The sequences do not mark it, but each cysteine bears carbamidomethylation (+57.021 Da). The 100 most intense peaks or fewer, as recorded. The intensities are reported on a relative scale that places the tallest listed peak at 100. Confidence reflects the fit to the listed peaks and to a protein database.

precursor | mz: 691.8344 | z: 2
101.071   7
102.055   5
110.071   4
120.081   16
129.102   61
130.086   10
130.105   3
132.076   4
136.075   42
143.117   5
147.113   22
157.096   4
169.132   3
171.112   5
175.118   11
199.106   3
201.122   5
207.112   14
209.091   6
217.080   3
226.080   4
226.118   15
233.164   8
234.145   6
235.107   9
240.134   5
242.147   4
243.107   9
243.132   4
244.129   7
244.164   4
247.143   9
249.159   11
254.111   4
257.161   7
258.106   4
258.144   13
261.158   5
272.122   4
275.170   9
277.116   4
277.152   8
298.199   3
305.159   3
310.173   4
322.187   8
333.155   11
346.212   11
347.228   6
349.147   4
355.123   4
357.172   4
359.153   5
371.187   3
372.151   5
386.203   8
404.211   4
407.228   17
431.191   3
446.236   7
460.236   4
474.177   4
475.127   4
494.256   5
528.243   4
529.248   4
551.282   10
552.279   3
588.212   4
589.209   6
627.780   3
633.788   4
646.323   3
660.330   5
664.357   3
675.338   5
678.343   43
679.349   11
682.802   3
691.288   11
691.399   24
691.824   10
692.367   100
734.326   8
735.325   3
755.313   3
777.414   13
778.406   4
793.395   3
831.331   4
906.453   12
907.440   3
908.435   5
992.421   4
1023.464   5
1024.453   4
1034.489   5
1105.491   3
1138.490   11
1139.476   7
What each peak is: 147.113 y1 +K, 310.173 y2 +Y, 407.228 y3 +P, 494.256 y4 +S, 678.343 y6 +PS, 777.414 y7 +V, 906.453 y8 +E, 235.107 b2 +YA, 349.147 b3 +N, 129.102 y1-18, 130.086 y1-17, 660.330 y6-18, 207.112 a2, 254.111 int. PSS-18, 272.122 int. PSS, 357.172 int. QEV, 372.151 int. NQE, 101.071 Q immonium, 102.055 E immonium, 136.075 Y immonium, 130.105 y1-18 isotope, 679.349 y6 isotope
Candidates, best first:
1. YANQEVPSSPYK (prob. 99%)
Modified residues: none
Molecular formula: C62H91N15O21
Calculated monoisotopic mass: 1381.6514 Da
Error: +2.1 ppm
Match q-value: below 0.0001
Protein: Filamin-C isoform X1 (flnca, A0AC58IZ27)
Position in protein: 1545-1556
Precursor neutral mass: 1381.654 Da
Order not shown by the fragments: Y1-A2, P7-S8
Further peaks fit a co-eluting peptide: DKDDDEIFEQK, 2+, precursor 691.31. Ions: 244.129 b2, 275.170 y2, 359.153 b3, 404.211 y3, 551.282 y4, 589.209 b5, 831.331 b7, 908.435 y7, 1023.464 y8, 1138.490 y9

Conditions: The sample under study is from Danio rerio. Recorded for this sample: material: whole brain homogenate. The proteins underwent trypsin digestion. Source instrument: Q Exactive.